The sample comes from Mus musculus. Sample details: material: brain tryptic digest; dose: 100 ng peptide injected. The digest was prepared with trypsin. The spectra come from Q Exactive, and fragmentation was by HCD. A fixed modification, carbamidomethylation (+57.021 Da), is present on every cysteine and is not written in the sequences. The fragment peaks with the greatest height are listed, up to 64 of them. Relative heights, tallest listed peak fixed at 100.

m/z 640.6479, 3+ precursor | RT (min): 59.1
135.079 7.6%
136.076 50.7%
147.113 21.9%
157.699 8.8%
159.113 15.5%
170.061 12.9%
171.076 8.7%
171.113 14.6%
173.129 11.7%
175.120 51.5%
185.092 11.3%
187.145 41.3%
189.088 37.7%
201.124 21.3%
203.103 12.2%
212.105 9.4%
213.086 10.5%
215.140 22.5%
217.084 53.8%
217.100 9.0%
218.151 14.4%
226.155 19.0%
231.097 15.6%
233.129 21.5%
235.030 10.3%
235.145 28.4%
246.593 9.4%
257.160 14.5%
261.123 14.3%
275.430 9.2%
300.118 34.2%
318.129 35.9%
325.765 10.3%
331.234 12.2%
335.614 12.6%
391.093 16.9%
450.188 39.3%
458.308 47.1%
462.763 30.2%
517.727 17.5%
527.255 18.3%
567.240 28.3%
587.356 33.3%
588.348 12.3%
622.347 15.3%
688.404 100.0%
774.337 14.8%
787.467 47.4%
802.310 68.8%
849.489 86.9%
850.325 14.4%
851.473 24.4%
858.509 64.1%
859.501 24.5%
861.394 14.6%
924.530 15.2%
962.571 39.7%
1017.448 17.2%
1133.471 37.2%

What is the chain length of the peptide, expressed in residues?
Length: 17 residues.

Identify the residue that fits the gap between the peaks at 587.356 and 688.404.
The difference is 101.048, which corresponds to threonine (T), residue mass 101.048.

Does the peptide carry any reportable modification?
Yes: deamidation on N5.

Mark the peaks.
m/z 175.120: y1 +R
m/z 458.308: y4 +AIV
m/z 587.356: y5 +E
m/z 688.404: y6 +T
m/z 787.467: y7 +V
m/z 858.509: y8 +A
m/z 527.255: b5
m/z 802.310: b7 +CD
m/z 450.188: b8²⁺ +P
m/z 1133.471: b10 +YA
m/z 567.240: b10²⁺
m/z 257.160: y2-NH3
m/z 391.093: internal N(+0.98)CD
m/z 136.076: imm(Y)

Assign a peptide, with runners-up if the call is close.
RPSAN(+0.98)CDPYAVTEAIVR
Reliability: 90%

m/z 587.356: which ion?
Identity of m/z 587.356: y5 - the last 5 residues (EAIVR), charge 1+.

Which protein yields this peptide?
Glutamine synthetase (Glul, P15105), residues 341 to 357; number of other genes with the same peptide: 1.

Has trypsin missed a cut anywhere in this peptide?
No missed sites.

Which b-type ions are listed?
b5, b7, b8 and b10.